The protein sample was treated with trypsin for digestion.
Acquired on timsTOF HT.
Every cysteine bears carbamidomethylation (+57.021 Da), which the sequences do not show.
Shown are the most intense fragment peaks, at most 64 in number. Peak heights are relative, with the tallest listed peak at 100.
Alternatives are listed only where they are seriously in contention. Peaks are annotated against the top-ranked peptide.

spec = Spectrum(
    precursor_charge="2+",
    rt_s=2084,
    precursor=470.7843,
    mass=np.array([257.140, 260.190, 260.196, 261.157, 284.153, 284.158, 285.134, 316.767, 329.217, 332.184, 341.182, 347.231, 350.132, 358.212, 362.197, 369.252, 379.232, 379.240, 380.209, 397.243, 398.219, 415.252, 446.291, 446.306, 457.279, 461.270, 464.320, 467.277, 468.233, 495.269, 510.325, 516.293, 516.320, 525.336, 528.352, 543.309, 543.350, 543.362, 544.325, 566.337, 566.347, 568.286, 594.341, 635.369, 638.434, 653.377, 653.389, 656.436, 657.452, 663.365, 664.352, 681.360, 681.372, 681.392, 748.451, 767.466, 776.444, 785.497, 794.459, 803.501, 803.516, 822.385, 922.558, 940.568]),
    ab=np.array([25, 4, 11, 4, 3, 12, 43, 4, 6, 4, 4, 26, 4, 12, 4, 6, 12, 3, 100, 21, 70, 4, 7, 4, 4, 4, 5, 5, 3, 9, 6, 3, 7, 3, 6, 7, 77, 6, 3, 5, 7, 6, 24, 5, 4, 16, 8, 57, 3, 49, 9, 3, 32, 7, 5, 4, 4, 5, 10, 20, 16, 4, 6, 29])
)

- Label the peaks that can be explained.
  257.140 a2, 260.196 y2, 261.157 internal FL, 284.158 internal PVS, 285.134 b2, 329.217 y3-H2O, 332.184 b6-H2O++, 347.231 y3, 358.212 internal FLP, 380.209 b3-H2O, 397.243 internal LPVS, 398.219 b3, 446.291 y4, 457.279 internal FLPV, 467.277 a4, 495.269 b4, 525.336 y5-H2O, 543.350 y5, 566.347 a5, 594.341 b5, 653.377 a6, 656.436 y6, 663.365 b6-H2O, 681.372 b6, 776.444 b7-H2O, 785.497 y7-H2O, 794.459 b7, 803.501 y7, 940.568 p

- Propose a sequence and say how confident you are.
  HFLPVSLK
Estimated confidence: 99%

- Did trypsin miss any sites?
  Missed cleavages: none.

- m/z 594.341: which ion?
  The peak at m/z 594.341 is the ion b5, which here means the first 5 residues (HFLPV), charge 1+.

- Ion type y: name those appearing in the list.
  y2, y3, y4, y5, y6 and y7.

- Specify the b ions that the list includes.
  b2, b3, b4, b5, b6 and b7.